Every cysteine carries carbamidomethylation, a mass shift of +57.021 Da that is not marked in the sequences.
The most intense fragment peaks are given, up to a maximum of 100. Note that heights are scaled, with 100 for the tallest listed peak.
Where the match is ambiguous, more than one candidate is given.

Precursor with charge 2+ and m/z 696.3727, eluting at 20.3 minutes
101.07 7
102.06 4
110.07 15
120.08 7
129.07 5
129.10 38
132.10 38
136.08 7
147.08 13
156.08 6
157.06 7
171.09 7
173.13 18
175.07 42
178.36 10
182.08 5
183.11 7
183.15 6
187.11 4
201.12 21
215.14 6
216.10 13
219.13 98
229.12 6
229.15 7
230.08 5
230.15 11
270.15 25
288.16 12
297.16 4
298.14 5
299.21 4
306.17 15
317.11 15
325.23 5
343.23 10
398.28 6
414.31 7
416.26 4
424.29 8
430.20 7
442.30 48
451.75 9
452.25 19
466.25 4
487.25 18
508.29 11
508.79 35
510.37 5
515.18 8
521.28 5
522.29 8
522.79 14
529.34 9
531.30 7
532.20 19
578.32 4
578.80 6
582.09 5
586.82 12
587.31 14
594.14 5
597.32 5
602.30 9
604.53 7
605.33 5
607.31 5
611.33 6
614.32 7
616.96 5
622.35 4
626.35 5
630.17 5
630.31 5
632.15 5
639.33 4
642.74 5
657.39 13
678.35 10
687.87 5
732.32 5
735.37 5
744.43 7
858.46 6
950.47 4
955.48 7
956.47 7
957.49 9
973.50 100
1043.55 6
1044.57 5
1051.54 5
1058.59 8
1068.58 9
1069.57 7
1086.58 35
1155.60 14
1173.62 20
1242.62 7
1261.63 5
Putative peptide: KTLVSQSNDLSSL [99%]
Molecular formula: C58H102N16O23
Theoretical neutral mass: 1390.7304 Da
Error: +0.3 ppm
Bonds covered: 11 of 12
Protein: Sperm acrosome-associated protein 9 (SPACA9, Q96E40)
Residues: 101-113
Specificity: one end was not made by the enzyme
Annotated peaks:
132.10 → y_1+
219.13 → y_2+
306.17 → y_3+
230.15 → b_2+
343.23 → b_3+
442.30 → b_4+
529.34 → b_5+
657.39 → b_6+
744.43 → b_7+
858.46 → b_8+
973.50 → b_9+
487.25 → b_9++
1086.58 → b_10+
1173.62 → b_11+
587.31 → b_11++
201.12 → y_2-H2O+
288.16 → y_3-H2O+
630.31 → y_6-H2O+
325.23 → b_3-H2O+
424.29 → b_4-H2O+
955.48 → b_9-H2O+
956.47 → b_9-NH3+
1068.58 → b_10-H2O+
1069.57 → b_10-NH3+
1155.60 → b_11-H2O+
578.80 → b_11-NH3++
414.31 → a_4+
1058.59 → a_10+
687.87 → p-NH3++
147.08 → internal-SS-CO
157.06 → internal-SS-H2O
175.07 → internal-SS
187.11 → internal-VS
215.14 → internal-TL
216.10 → internal-SQ
229.12 → internal-DL
230.08 → internal-ND
317.11 → internal-SND
430.20 → internal-SNDL
101.07 → Q immonium

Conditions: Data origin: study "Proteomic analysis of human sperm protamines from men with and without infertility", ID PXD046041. Taxonomy: Homo sapiens. Conditions of this sample: material: sperm; extract: acid-extracted protamines, gel bands of protamine 1 and 2. The protein sample was treated with chymotrypsin for digestion. Acquired on Orbitrap Fusion Lumos.